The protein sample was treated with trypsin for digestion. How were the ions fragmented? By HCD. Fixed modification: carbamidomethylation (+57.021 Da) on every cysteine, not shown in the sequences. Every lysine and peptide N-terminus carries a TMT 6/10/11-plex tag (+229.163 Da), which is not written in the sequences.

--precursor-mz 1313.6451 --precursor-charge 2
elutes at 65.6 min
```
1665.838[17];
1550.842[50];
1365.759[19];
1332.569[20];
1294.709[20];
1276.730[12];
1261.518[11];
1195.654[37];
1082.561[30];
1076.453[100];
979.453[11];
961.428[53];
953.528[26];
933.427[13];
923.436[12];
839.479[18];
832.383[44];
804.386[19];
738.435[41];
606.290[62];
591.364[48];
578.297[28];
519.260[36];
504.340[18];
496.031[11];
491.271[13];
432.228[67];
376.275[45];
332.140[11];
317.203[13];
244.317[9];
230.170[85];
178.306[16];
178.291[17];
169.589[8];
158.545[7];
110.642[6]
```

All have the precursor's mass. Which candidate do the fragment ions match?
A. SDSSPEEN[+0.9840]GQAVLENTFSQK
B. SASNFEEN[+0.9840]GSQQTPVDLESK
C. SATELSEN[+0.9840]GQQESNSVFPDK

(A)

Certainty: 0.99
Assigned peaks: 230.170 [cleaved tag], 317.203 [b1], 376.275 [y1], 432.228 [b2], 491.271 [a3], 504.340 [y2], 519.260 [b3], 578.297 [a4], 591.364 [y3], 606.290 [b4], 738.435 [y4], 804.386 [a6], 832.383 [b6], 839.479 [y5], 933.427 [a7], 953.528 [y6], 961.428 [b7], 1076.453 [b8], 1082.561 [y7], 1195.654 [y8], 1261.518 [b10], 1294.709 [y9], 1332.569 [b11], 1365.759 [y10], 1550.842 [y12], 1665.838 [y13]